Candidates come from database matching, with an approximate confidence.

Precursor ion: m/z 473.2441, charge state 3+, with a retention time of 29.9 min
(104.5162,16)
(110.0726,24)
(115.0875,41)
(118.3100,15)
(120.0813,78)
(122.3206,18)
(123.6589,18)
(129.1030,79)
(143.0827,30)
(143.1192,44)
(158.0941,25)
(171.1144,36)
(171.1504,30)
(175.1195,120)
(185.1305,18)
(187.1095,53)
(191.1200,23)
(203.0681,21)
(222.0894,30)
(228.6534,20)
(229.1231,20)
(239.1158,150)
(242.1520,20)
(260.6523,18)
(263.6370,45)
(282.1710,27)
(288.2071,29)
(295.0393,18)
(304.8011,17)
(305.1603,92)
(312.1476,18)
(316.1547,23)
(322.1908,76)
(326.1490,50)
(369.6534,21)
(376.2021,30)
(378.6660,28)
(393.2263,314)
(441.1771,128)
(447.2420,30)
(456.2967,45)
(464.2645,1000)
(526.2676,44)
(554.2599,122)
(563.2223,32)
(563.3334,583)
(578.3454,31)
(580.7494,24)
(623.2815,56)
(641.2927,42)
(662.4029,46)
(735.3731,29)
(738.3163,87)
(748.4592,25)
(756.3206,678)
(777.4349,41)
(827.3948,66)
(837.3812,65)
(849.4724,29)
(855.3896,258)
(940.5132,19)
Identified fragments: 110.0726 [immonium H] | 115.0875 [internal AA-CO] | 120.0813 [immonium F] | 143.0827 [internal AA] | 143.1192 [internal VA-CO] | 158.0941 [y1-NH3] | 171.1144 [internal VA] | 175.1195 [y1] | 203.0681 [internal SD] | 239.1158 [b2] | 242.1520 [internal VAA] | 282.1710 [y5++] | 305.1603 [y2-NH3] | 312.1476 [b6-H2O++] | 316.1547 [internal SDL] | 322.1908 [y2] | 326.1490 [b3] | 376.2021 [y3-NH3] | 378.6660 [b7++] | 393.2263 [y3] | 441.1771 [b4] | 447.2420 [y4-NH3] | 464.2645 [y4] | 526.2676 [a5] | 554.2599 [b5] | 563.3334 [y5] | 623.2815 [b6-H2O] | 641.2927 [b6] | 662.4029 [y6] | 738.3163 [b7-H2O] | 756.3206 [b7] | 777.4349 [y7] | 827.3948 [a8] | 837.3812 [b8-H2O] | 855.3896 [b8]
ID: THSDLSDVVAAFR, 99%
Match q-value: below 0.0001
Protein match: Peptide chain release factor 1 (prfA, A0A4P6HP45)
Position in protein: 37-49
Precursor neutral mass: 1416.710 Da
Order not fixed by the main ion series: T1-H2

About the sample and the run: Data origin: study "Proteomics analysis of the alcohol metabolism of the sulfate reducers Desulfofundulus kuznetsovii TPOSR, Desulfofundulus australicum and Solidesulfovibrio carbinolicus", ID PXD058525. Conditions of this sample: material: cells; genotype: wild type; treatment: electron donor: ethanol; dose: 20 mM; medium: sulfate basal medium with cobalt and vitamin B12; time: mid-exponential phase. Protease for the digest: trypsin. Note that the data were acquired on Orbitrap Exploris 480 with HCD fragmentation.